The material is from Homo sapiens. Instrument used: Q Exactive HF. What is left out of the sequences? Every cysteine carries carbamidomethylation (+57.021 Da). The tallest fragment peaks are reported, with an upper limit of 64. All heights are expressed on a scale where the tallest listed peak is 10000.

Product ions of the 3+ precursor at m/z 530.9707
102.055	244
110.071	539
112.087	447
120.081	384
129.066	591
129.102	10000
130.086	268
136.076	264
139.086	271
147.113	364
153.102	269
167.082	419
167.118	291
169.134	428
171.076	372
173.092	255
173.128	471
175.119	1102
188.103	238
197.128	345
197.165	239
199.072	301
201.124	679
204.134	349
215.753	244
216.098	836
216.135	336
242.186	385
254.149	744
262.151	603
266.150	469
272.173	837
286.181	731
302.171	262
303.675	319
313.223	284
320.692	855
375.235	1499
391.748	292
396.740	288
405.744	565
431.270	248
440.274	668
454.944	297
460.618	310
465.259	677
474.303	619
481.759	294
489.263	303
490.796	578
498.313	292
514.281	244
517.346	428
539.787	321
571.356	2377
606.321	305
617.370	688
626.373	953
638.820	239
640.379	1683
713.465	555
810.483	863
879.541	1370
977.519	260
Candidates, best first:
#1 LKATVTPS(ph)PVKGKGK [0.99]
PTMs: phosphorylation on S8
Mass error: -0.2 ppm
From protein: Nuclear ubiquitous casein and cyclin-dependent kinase substrate 1 (NUCKS1, Q9H1E3)
Order not fixed by the main ion series: L1-K2, T4-V5, P7-S8, P9-V10, K11-K13
Ion assignments: y1-H2O at 129.102; y9-H3PO4 at 879.541; y13-H3PO4 2+ at 626.373; y9-H3PO4 2+ at 440.274; y10-H3PO4 2+ at 490.796; y7 at 713.465; y5 at 517.346; b2 at 242.186; y1 at 147.113; y2 at 204.134; y10 2+ at 539.787; y9 2+ at 489.263; parent-H3PO4 3+ at 498.313; y8-H3PO4 2+ at 391.748; b3 at 313.223; y1-NH3 at 130.086; y9 at 977.519